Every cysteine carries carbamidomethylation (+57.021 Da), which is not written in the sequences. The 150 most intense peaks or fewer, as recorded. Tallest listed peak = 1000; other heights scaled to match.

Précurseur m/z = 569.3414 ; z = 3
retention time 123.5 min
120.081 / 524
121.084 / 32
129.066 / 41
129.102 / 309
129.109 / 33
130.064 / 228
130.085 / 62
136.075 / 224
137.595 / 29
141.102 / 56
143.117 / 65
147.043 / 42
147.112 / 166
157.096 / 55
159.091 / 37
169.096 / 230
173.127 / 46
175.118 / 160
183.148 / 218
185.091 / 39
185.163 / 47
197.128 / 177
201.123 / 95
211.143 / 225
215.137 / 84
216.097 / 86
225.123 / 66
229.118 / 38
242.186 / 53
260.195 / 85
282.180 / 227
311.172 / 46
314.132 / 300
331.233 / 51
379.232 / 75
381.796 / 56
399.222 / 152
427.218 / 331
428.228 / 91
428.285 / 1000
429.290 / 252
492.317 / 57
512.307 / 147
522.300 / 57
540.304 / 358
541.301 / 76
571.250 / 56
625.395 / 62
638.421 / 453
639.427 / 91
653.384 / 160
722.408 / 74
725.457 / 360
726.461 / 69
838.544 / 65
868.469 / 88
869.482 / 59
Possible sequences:
  LPTDILSQISPLPALK (99%)
PTMs: none
Precursor error: -0.1 ppm
Matched intensity: 73%
Backbone bonds with an ion: 11 of 15
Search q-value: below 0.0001
Order not fixed by the main ion series: L1-P2, T3-D4, S7-Q8, P11-L12
Ion assignments: y4 at 428.285; y6 at 638.421; y7 at 725.457; b5 at 540.304; b4 at 427.218; y1-H2O at 129.102; int PTD at 314.132; y4 isotope at 429.290; int PA at 169.096; int LPA at 282.180; b2 at 211.143; a2 at 183.148; y1 at 147.112; b6 at 653.384; a4 at 399.222; a5 at 512.307; int LS at 201.123; y6 isotope at 639.427; b8 at 868.469; int SQ at 216.097; y2 at 260.195; int PLPA at 379.232; b7-H2O at 722.408; y7 isotope at 726.461; y8 at 838.544; y1-NH3 at 130.085; int PLPAL at 492.317; int PA-CO at 141.102; int SP-CO at 157.096; y2-H2O at 242.186; y3 at 331.233; int LS-CO at 173.127; int SP at 185.091; int DI at 229.118

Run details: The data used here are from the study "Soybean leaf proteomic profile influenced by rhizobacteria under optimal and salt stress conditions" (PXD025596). In terms of species, the sample is from Glycine max. Recorded for this sample: material: leaf; setting: growth chamber, vermiculite; time: 28 days after planting. The protease used was trypsin. The instrument used was Q Exactive HF.